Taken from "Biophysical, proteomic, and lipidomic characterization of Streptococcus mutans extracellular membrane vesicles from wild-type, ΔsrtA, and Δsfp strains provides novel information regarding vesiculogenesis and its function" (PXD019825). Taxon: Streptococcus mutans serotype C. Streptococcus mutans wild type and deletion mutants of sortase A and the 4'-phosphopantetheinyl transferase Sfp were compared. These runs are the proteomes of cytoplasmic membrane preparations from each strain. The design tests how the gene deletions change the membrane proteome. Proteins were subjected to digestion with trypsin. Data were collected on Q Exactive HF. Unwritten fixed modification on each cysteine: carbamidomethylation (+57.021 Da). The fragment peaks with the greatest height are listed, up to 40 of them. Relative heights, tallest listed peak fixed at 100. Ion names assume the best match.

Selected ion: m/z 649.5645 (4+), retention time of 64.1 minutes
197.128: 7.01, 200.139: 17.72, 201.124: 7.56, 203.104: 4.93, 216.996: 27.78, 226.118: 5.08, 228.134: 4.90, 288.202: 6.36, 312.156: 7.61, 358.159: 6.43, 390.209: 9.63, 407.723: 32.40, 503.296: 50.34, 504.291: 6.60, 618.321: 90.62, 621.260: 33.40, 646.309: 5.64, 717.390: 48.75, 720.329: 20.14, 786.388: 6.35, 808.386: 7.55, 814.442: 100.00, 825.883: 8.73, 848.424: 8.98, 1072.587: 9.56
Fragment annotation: 390.209 -> y3 +TNR, 503.296 -> y4 +I, 618.321 -> y5 +D, 717.390 -> y6 +V, 814.442 -> y7 +P, 407.723 -> y7 2+, 621.260 -> b5, 720.329 -> b6 +V, 848.424 -> b7 +K, 825.883 -> b14 2+, 197.128 -> int(PV), 203.104 -> int(TT), 312.156 -> int(PVD), 358.159 -> int(VEE)
ID: SFRDDVKVEENTTEMPVDITNR [highly likely, 90%]
Molecular formula: C108H175N31O41S; Precursor error: +0.2 ppm; Explained intensity: 80%; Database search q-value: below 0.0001; Protein: Bifunctional protein PyrR (pyrR, Q8DUP7); Protein positions: 70-91; Order taken from the database: S1-D5, V8-E14, T20-R22